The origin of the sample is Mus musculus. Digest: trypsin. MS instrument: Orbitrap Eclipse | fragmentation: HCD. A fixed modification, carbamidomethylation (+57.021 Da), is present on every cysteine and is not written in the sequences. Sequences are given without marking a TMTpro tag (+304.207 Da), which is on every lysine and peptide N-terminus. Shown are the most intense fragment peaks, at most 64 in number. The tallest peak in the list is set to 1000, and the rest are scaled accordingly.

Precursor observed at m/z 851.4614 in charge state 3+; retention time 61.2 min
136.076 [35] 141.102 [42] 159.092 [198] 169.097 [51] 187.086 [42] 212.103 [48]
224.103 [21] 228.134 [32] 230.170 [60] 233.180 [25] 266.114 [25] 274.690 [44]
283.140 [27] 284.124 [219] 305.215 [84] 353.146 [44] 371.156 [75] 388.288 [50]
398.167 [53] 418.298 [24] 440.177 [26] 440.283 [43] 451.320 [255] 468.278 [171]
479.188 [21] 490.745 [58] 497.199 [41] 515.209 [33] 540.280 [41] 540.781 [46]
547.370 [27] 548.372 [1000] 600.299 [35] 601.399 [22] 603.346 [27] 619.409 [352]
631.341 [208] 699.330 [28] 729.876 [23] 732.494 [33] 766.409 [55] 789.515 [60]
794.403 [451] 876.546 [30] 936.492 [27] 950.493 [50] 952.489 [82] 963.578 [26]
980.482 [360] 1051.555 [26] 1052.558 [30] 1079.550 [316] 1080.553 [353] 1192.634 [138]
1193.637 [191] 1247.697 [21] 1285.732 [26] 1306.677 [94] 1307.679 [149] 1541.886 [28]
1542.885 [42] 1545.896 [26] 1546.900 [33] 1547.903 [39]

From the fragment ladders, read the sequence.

From precursor m/z 851.4614 and charge 3+, the neutral mass comes to 2551.362 Da.

In the y series, reading runs from the C-terminus and begins at water plus a proton (19.018):
y1 451.320: +432.302 = K(+304.21)
y2 548.372: +97.052 = P
y3 619.409: +71.037 = A
y4 732.494: +113.085 = L/I
y5 789.515: +57.021 = G
y6 876.546: +87.031 = S
y7 963.578: +87.032 = S
Interval from the last y ion to the full peptide (MH+): 1588.79 = a stretch that the mass alone does not identify

From the N-terminus, the b series, with one proton (1.007) as its origin:
b1 468.278: +467.271 = Y with the terminal +304.21
b2 631.341: +163.063 = Y
b3 794.403: +163.062 = Y
b4 980.482: +186.079 = W
b5 1079.550: +99.068 = V
b6 1192.634: +113.084 = L/I
b7 1306.677: +114.043 = N

From b 1306.677, y 963.578 and the neutral mass: 283.12 = maybe P + W; order not shown

Sequence with mass gaps: YYYWVLN<gap 283.12>SSGLAPK. Any L could be I.

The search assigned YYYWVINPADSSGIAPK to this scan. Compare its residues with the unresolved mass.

PAD accounts for the 283.12 gap (calc. 283.117).
The peptide's calculated mass is 2551.361 Da.

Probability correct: 99%
Peaks accounted for: y1 at 451.32, y2 at 548.37, y2 2+ at 274.69, y3 at 619.41, y4 at 732.49, y5 at 789.52, y6 at 876.55, y7 at 963.58, b1 at 468.28, b2 at 631.34, b3 at 794.40, b4 at 980.48, b5 at 1079.55, b6 at 1192.63, b7 at 1306.68, y3-H2O at 601.40, a1 at 440.28, a2 at 603.35, a3 at 766.41, a4 at 952.49, a5 at 1051.56, internal PA-CO at 141.10, internal PA at 169.10, internal NP at 212.10, internal IN at 228.13, internal NPA at 283.14, internal PAD at 284.12, internal PADS at 371.16, internal NPAD at 398.17, internal PADSSG at 515.21, immonium Y at 136.08, immonium W at 159.09, intact tag at 305.22, a5 13C at 1052.56, b5 13C at 1080.55, b6 13C at 1193.64, b7 13C at 1307.68